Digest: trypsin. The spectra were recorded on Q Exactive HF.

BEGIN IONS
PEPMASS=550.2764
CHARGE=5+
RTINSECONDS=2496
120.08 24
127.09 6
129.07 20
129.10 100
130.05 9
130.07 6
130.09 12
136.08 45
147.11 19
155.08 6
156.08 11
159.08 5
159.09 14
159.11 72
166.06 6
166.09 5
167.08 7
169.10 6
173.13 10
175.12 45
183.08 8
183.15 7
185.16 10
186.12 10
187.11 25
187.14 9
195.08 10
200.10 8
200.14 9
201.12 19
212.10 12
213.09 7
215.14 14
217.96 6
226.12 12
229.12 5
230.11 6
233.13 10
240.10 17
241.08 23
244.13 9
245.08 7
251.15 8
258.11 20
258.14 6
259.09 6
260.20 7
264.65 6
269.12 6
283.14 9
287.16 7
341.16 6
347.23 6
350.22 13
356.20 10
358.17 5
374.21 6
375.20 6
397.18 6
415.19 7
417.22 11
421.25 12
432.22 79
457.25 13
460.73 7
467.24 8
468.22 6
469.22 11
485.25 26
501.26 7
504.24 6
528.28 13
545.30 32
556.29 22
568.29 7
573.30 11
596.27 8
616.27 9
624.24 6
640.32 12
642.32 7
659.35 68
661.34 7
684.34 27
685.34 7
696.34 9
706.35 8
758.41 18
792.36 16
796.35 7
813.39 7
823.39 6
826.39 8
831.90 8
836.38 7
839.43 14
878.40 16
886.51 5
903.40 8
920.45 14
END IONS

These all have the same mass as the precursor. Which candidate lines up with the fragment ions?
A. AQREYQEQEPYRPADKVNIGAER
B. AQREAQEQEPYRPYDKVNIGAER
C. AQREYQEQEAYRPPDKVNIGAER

The answer is B. Number of matched b and y ions: 11 for A, 15 for B and 11 for C.

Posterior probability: 99%
Annotation: Imm-Y at 136.08 | y1 at 175.12 | b2-NH3 at 183.08 | b2 at 200.10 | internal-GAE-H2O at 240.10 | internal-GAE at 258.11 | b3 at 356.20 | y3-NH3 at 358.17 | y3 at 375.20 | y4-NH3 at 415.19 | internal-PYR at 417.22 | y4 at 432.22 | a4 at 457.25 | b4-H2O at 467.24 | b4-NH3 at 468.22 | b4 at 485.25 | y9^2 at 501.26 | internal-PYDK at 504.24 | y5-NH3 at 528.28 | y5 at 545.30 | b5 at 556.29 | y6-NH3 at 642.32 | y6 at 659.35 | b6 at 684.34 | y7 at 758.41 | internal-PYRPYD at 792.36 | b7-NH3 at 796.35 | b7 at 813.39 | y14^2 at 839.43 | y8 at 886.51